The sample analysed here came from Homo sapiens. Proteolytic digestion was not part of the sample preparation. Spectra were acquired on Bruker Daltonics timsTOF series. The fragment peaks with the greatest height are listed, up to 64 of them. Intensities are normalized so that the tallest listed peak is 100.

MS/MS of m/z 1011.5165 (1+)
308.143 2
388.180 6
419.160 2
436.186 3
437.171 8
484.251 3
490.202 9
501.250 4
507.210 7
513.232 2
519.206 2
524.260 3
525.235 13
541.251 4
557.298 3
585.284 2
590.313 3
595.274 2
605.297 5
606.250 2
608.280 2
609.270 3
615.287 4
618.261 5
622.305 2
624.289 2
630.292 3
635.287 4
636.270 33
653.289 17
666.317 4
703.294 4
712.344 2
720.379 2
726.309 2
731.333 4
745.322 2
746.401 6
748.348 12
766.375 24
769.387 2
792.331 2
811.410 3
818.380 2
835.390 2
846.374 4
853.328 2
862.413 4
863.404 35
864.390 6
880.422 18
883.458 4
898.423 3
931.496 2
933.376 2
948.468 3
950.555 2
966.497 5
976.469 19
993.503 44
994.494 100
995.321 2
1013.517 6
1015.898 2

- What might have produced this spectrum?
  1) QHSTAQLNL, 0.99

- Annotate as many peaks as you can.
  [(746.401, "y7"), (883.458, "y8"), (525.235, "b5"), (653.289, "b6"), (766.375, "b7"), (880.422, "b8"), (436.186, "b4-H2O"), (437.171, "b4-NH3"), (635.287, "b6-H2O"), (636.270, "b6-NH3"), (862.413, "b8-H2O"), (863.404, "b8-NH3"), (993.503, "precursor-H2O"), (994.494, "precursor-NH3"), (388.180, "int(STAQ)")]

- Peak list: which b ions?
  b5, b6, b7 and b8.

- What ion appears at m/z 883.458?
  At m/z 883.458: y8, corresponding to the last 8 residues (HSTAQLNL), charge 1+.